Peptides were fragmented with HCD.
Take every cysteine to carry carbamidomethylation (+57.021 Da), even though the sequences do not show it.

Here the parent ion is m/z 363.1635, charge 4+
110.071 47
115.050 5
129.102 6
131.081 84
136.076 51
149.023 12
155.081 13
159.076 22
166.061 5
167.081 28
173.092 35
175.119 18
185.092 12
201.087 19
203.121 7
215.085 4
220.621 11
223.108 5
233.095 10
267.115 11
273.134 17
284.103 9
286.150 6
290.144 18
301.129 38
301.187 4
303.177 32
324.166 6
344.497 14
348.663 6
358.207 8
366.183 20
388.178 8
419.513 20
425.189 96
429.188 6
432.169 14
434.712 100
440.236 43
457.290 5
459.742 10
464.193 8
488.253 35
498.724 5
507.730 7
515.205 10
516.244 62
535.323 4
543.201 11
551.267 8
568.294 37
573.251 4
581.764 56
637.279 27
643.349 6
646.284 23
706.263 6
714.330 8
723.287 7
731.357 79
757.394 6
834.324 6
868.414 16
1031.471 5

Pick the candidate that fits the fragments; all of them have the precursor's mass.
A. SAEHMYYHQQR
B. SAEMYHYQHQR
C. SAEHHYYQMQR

Chosen: B (SAEMYHYQHQR). Looking at matched b and y ions, we get 9 for A, 17 for B and 6 for C.

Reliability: confident, 99%
Peak annotations:
110.071 → immonium H
131.081 → a2+
136.076 → immonium Y
159.076 → b2+
173.092 → internal AE-CO
175.119 → y1+
201.087 → internal AE
220.621 → y3++
273.134 → internal YH-CO
286.150 → y2-NH3+
290.144 → y6+++
301.129 → internal YH
303.177 → y2+
344.497 → y7+++
366.183 → y5++
388.178 → y8+++
429.188 → internal HYQ
432.169 → internal MYH
434.712 → y6++
440.236 → y3+
464.193 → internal YHY
507.730 → y7-NH3++
516.244 → y7++
551.267 → y4-NH3+
568.294 → y4+
573.251 → y8-NH3++
581.764 → y8++
637.279 → y9-H2O++
646.284 → y9++
714.330 → y5-NH3+
731.357 → y5+
868.414 → y6+
1031.471 → y7+